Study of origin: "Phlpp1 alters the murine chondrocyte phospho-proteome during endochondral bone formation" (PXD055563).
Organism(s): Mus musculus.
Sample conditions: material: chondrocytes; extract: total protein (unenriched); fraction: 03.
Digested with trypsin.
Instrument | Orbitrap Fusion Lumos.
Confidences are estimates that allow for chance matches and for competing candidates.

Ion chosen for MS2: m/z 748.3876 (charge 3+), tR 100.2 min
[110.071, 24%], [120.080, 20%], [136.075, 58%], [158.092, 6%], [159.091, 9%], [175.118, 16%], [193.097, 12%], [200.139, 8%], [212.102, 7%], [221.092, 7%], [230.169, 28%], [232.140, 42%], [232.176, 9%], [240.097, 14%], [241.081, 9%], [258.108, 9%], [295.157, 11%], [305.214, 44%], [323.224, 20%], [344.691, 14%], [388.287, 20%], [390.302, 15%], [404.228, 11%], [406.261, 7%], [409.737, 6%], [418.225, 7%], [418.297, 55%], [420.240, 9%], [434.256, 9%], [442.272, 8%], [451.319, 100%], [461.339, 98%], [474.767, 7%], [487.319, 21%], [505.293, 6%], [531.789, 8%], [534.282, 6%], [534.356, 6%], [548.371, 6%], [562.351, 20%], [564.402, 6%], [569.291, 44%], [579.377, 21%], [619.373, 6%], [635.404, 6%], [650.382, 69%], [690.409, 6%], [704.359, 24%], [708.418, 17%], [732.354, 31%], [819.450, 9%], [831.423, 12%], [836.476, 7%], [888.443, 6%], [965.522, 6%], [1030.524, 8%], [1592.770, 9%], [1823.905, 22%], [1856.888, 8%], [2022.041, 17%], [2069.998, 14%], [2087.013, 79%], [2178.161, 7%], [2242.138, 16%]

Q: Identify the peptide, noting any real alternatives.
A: (+304.21)-LC(+47.98)YVGYNIEQEQK(+304.21)
How sure: 0.90

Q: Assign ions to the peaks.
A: [(136.075, "Y immonium"), (305.214, "whole tag"), (390.302, "a1"), (409.737, "y4-H2O++"), (418.297, "b1"), (451.319, "y1"), (562.351, "y2-NH3"), (569.291, "b2"), (579.377, "y2"), (690.409, "y3-H2O"), (704.359, "a3"), (708.418, "y3"), (732.354, "b3"), (819.450, "y4-NH3"), (831.423, "b4"), (836.476, "y4"), (888.443, "b5"), (965.522, "y5")]